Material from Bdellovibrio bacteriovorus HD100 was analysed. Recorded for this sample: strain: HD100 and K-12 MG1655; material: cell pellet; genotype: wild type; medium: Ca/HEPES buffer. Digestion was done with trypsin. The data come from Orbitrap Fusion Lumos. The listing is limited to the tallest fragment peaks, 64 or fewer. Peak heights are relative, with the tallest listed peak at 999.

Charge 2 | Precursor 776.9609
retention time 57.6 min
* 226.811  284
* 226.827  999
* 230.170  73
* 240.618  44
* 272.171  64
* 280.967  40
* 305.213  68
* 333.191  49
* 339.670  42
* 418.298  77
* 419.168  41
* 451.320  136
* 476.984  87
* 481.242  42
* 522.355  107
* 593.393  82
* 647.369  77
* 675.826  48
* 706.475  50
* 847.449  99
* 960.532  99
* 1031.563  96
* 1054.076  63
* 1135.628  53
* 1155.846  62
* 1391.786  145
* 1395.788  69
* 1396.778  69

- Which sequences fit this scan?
  (+304.21)-LNDEAIAAK(+304.21)
Conf.: 99%

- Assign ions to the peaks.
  {"y1": 451.320, "y2": 522.355, "b6": 960.532, "b5": 847.449, "b7": 1031.563, "y3": 593.393, "b3": 647.369, "b1": 418.298, "intact tag": 305.213, "y8": 1135.628, "y4": 706.475}

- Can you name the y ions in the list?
  y1, y2, y3, y4 and y8.

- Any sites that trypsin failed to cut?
  No missed cleavages.

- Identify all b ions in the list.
  b1, b3, b5, b6 and b7.